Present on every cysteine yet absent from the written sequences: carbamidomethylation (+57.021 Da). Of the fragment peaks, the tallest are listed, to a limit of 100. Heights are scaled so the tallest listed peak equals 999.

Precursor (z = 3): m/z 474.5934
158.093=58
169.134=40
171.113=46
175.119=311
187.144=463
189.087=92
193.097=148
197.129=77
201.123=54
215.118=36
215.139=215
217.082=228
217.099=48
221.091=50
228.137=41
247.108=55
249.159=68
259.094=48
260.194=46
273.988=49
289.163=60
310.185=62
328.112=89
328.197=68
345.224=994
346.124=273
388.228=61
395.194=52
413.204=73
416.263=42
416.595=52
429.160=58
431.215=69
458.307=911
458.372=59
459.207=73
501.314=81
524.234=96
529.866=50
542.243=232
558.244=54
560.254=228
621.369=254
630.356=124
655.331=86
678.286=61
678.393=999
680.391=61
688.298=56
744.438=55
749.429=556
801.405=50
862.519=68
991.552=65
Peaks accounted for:
y1-NH3+: 158.093
int(LG): 171.113
y1+: 175.119
a2+: 187.144
int(SE-CO): 189.087
int(GY-CO): 193.097
b2-H2O+: 197.129
int(LS): 201.123
b2+: 215.139
int(SE): 217.082
int(GY): 221.091
int(EE): 259.094
int(SEE-H2O): 328.112
y3-NH3+: 328.197
y3+: 345.224
int(SEE): 346.124
b4-H2O+: 413.204
b4+: 431.215
y4+: 458.307
int(LSEE): 459.207
b5-H2O+: 542.243
b5+: 560.254
y5+: 621.369
b6-H2O+: 655.331
y6+: 678.393
y7+: 749.429
b8+: 801.405
y8+: 862.519
y9+: 991.552
Proposed peptide: TLSEEIAGYLGLR (99%)
PTMs: none | Molecular formula: C63H104N16O21 | Calculated mass: 1420.7562 Da | Explained intensity: 82% | Bonds covered: 9 of 12 | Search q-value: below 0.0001 | Residues the ladder does not order: T1-L2, S3-E4, G11-L12

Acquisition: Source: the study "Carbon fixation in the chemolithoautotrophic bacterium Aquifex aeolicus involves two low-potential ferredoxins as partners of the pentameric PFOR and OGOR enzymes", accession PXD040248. Sampled organism(s): Aquifex aeolicus. Experimental condition: strain: VF5; material: cells; medium: SME mineral medium with thiosulfate under H2/CO2; time: late exponential phase; extract: total protein extract (5% SDS), S-Trap digestion. Digest: trypsin. Acquisition: HCD on Q Exactive.